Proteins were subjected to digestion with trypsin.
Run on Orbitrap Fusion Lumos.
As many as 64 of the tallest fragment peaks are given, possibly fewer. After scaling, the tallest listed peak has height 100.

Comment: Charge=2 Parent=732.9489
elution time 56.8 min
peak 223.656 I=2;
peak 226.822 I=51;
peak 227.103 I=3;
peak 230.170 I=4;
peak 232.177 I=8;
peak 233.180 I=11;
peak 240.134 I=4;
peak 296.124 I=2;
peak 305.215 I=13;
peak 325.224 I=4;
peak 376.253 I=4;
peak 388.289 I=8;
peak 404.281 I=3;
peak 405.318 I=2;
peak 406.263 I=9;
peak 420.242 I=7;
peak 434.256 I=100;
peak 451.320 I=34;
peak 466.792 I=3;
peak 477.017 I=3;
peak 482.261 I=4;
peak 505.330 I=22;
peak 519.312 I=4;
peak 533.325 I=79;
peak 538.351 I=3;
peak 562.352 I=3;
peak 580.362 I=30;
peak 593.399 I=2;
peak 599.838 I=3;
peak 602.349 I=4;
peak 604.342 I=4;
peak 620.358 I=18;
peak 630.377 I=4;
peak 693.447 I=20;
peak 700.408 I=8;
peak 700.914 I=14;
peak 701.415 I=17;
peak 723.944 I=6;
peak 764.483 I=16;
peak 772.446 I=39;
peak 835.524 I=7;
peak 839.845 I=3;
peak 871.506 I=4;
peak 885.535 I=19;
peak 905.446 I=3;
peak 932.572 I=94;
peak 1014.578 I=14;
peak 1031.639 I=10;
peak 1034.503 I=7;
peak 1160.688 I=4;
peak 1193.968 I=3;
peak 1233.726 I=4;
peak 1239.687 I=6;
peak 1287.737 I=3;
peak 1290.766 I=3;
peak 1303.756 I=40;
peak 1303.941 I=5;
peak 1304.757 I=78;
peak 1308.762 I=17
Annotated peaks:
y1+ 451.320
y2+ 580.362
y3+ 693.447
y4+ 764.483
y5+ 835.524
y6+ 932.572
y6++ 466.792
y7+ 1031.639
b1+ 434.256
b2+ 533.325
b3+ 630.377
b4+ 701.415
b5+ 772.446
b6+ 885.535
b7+ 1014.578
y2-H2O+ 562.352
a1+ 406.263
a2+ 505.330
parent-H2O++ 723.944
int. PAA 240.134
int. PAAIQ(+0.98) 482.261
cleaved tag 305.215
Assignment: (+304.21)-EVPAAIQ(+0.98)K(+304.21)
Reliability: 99%
Other contenders: none
Elemental formula: C54[13C]14H115N11[15N]4O19
Error: -0.8 ppm
Cleavages seen: 7 of 7
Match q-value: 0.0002
Measured neutral mass: 1463.883 Da